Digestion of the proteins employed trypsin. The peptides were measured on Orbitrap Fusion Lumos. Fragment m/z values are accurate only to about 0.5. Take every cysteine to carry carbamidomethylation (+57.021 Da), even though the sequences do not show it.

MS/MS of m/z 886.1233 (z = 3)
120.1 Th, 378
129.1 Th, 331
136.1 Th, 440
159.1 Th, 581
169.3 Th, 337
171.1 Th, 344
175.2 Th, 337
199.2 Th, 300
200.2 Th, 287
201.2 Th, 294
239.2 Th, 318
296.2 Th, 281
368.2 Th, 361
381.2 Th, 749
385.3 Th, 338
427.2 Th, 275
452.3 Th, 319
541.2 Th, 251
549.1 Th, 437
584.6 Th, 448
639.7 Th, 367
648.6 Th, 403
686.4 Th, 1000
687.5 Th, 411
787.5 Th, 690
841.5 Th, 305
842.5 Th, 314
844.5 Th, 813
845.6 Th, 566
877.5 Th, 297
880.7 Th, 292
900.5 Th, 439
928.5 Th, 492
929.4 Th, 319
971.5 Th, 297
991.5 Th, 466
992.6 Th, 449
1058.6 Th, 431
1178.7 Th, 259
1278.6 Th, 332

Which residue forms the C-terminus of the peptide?
Residue: arginine (R).

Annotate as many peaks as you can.
175.2: y1, 686.4: y6, 787.5: y7, 844.5: y8, 991.5: y9, 1278.6: y23++, 296.2: b3, 928.5: b8, 584.6: b11++, 648.6: b12++, 120.1: imm F, 687.5: y6 M+1, 845.6: y8 M+1, 929.4: b8 M+1

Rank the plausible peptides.
TGHFELNEPAAQIAWFGTPLSLTR (0.99)

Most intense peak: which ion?
Peak m/z 686.4 -> y6: the last 6 residues (PLSLTR), charge 1+.

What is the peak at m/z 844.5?
The ion y8 accounts for m/z 844.5: the last 8 residues (GTPLSLTR), charge 1+.

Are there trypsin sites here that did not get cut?
Count: 0.